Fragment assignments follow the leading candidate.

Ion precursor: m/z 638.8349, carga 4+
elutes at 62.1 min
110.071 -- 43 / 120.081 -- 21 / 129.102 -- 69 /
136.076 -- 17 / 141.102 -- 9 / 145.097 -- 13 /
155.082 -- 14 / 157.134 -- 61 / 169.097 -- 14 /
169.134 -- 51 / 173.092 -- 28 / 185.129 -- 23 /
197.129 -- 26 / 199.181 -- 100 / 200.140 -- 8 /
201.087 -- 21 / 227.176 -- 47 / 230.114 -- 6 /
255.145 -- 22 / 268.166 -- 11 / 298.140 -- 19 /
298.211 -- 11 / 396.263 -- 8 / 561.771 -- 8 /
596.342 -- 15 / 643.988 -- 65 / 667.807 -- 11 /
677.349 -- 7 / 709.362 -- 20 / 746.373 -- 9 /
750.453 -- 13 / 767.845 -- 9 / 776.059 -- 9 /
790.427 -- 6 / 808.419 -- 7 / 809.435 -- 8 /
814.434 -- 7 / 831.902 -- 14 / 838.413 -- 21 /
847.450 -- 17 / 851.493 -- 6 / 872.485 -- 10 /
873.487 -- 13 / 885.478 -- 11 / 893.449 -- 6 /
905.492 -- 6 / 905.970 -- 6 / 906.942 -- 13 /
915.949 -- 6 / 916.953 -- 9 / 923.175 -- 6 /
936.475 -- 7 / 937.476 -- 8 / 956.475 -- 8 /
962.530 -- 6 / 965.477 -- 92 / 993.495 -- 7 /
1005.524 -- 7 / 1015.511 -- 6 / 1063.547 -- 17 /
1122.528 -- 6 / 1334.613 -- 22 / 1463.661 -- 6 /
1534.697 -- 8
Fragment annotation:
- 255.145: y2
- 993.495: y8
- 1122.528: y9
- 561.771: y9++
- 1334.613: y11
- 667.807: y11++
- 1463.661: y12
- 1534.697: y13
- 767.845: y13++
- 831.902: y14++
- 916.953: y16++
- 965.477: y17++
- 643.988: y17+++
- 1063.547: y19++
- 709.362: y19+++
- 776.059: y21+++
- 227.176: b2
- 298.211: b3
- 956.475: y17-H2O++
- 199.181: a2
- 155.082: PG internal
- 157.134: LA-CO internal
- 169.134: PV-CO internal
- 173.092: AE-CO internal
- 185.129: LA internal
- 197.129: PV internal
- 200.140: KA internal
- 201.087: AE internal
- 268.166: PGI internal
- 298.140: AEP internal
- 396.263: PGIK internal
- 596.342: PGIKAE internal
- 110.071: immonium H
- 120.081: immonium F
- 136.076: immonium Y
Matches:
* LLAEPVPGIKAEPDESNARYFHV: very strong
Modifications: none | Monoisotopic mass: 2551.3071 Da | Error: +1.3 ppm | Explained intensity: 72% | Bonds covered: 12 of 22 | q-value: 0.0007

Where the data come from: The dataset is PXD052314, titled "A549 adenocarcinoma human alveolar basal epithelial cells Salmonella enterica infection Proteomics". Species listed for the study: Escherichia coli and Homo sapiens. Sample conditions: strain: A549; material: cells. Was there a digestion step? No, the peptides were measured without protease treatment. Tandem mass spectra were obtained on Orbitrap Exploris 480 by means of HCD fragmentation.